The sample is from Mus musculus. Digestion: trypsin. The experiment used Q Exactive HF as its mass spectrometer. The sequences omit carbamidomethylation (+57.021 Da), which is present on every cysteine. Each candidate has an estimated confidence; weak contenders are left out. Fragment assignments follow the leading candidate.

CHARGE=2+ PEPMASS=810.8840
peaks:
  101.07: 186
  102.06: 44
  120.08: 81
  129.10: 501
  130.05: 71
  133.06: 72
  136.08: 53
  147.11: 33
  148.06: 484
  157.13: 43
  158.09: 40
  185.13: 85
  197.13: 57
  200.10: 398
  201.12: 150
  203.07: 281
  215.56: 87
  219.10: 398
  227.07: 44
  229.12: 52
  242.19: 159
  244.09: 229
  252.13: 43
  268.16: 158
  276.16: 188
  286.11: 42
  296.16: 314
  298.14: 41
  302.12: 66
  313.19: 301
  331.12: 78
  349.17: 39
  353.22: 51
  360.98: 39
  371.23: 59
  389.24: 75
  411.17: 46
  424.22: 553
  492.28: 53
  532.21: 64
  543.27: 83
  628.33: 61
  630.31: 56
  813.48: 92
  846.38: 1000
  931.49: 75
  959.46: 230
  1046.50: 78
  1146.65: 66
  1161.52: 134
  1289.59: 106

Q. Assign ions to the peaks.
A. {"y1 +E": 148.06, "y2 +A": 219.10, "b2 +KL": 242.19, "b3 +E": 371.23, "b5 +GD": 543.27, "b6 +S": 630.31, "b8 +TD": 846.38, "b9 +L": 959.46, "b10 +S": 1046.50, "b11 +D": 1161.52, "b12 +Q": 1289.59, "y1-18": 130.05, "b3-18": 353.22, "internal-QIA": 313.19, "internal-SDQ": 331.12, "Q immonium": 101.07, "E immonium": 102.06}

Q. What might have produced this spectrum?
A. KLEGDSTDLSDQIAE
Est. probability: 99%